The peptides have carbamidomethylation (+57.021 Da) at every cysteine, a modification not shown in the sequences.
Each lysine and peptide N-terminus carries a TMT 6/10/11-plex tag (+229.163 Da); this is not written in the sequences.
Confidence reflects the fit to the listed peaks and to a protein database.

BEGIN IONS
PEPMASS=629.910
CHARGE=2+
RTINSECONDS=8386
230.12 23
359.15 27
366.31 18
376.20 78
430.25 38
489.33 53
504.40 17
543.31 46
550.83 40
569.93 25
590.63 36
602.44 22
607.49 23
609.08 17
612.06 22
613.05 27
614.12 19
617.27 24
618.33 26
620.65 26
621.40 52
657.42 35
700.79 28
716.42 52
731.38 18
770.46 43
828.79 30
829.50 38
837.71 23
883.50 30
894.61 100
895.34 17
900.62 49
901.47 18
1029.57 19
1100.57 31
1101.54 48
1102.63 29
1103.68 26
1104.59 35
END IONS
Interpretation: EALNILK
Confidence in the match: 0.50
Close rivals: EALNIIK - 0.50
Fragment assignments, assuming the first: 376.20 is y1, 489.33 is y2, 716.42 is y4, 900.62 is y6, 543.31 is b3, 770.46 is b5, 430.25 is b2, 829.50 is y5, 657.42 is b4, 883.50 is b6, 359.15 is b1, 602.44 is y3, 901.47 is y6 iso1

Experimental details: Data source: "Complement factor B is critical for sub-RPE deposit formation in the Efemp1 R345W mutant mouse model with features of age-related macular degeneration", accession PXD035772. The sample material stems from Mus musculus. Whole eyes minus lens; reduction, alkylation, ethanol-chloroform precipitation, trypsin digestion, TMT11 labelling, pooled, high-pH reversed-phase fractionation into 12 fractions, SPS-MS3 on Orbitrap Fusion Lumos. enzyme=trypsin. For these measurements the instrument was Orbitrap Fusion Lumos and fragmentation was done by CID. MS2 resolution: low (0.5 m/z tolerance).